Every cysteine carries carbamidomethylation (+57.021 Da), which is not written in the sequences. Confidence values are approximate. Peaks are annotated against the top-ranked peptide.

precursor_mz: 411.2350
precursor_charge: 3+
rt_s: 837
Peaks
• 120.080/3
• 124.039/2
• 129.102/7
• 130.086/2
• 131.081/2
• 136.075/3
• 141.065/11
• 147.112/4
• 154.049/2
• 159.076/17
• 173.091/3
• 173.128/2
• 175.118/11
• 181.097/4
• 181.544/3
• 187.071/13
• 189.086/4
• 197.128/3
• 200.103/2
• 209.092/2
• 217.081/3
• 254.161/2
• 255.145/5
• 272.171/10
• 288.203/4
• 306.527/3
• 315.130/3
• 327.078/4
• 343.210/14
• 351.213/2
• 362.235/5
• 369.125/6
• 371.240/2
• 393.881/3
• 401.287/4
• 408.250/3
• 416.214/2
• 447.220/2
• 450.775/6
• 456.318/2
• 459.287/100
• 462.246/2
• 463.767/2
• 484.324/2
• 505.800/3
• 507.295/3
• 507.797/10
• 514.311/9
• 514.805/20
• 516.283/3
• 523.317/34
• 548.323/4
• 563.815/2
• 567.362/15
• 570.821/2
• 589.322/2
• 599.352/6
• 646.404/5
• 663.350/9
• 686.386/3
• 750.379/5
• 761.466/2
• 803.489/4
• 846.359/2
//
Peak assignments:
159.076 → a2
175.118 → y1
187.071 → b2
197.128 → int. PV
254.161 → y2-H2O
255.145 → y2-NH3
272.171 → y2
306.527 → y8 3+
315.130 → b3
351.213 → int. PPR
362.235 → y6 2+
371.240 → y3
450.775 → y8-NH3 2+
459.287 → y8 2+
514.805 → y9-NH3 2+
523.317 → y9 2+
567.362 → y5
646.404 → int. PPRPVV
803.489 → y7-NH3
Shortlist:
  GEQPPRPVVPR (confidence 99%)
Formula: C54H90N18O15
Calculated mass: 1230.6833 Da
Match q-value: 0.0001
Protein match: Zinc finger protein 48 (ZNF48, Q96MX3)
Order not fixed by the main ion series: G1-E2, P7-V8

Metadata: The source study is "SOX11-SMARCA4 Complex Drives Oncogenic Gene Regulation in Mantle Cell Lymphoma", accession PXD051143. Derived from Homo sapiens. Conditions of this sample: strain: JVM2; material: nuclear protein extract; genotype: BioID2 only (control); treatment: doxycycline 0.1 ug/mL and biotin 50 uM; time: 24 h; extract: streptavidin pull-down of biotinylated proteins. For digestion, trypsin was used. The peptide ions were fragmented by HCD; the mass spectrometer was Orbitrap Fusion Lumos.